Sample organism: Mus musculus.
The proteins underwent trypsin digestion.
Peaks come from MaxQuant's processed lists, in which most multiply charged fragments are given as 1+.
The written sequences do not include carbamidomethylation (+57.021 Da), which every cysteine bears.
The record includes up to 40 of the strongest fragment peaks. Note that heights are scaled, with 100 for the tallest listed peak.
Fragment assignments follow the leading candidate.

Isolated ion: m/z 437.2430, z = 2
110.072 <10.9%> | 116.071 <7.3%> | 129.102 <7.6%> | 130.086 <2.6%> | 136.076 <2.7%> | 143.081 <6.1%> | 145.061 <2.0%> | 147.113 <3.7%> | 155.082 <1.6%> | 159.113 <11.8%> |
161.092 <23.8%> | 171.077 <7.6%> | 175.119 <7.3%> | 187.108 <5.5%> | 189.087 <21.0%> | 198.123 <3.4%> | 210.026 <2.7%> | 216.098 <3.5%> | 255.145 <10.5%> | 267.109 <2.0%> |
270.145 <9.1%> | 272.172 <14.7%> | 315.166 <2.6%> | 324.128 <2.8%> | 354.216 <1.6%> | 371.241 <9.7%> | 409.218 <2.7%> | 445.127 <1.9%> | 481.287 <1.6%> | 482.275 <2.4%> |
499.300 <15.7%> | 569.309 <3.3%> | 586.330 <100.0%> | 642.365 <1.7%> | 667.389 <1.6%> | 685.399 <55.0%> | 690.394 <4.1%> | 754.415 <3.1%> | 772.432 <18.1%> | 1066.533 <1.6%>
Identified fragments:
159.11 internal-SV-CO
161.09 a2
171.08 b2-H2O
175.12 y1
187.11 internal-SV
189.09 b2
216.10 internal-SQ
255.15 y2-NH3
270.15 b3-H2O
272.17 y2
315.17 internal-VSQ
354.22 y3-NH3
371.24 y3
481.29 y4-H2O
482.28 y4-NH3
499.30 y4
569.31 y5-NH3
586.33 y5
667.39 y6-H2O
685.40 y6
754.42 y7-H2O
772.43 y7
Top candidate: TSVSQVPR, 99%
Mods: none
Monoisotopic mass: 872.4716 Da
Explained intensity: 83%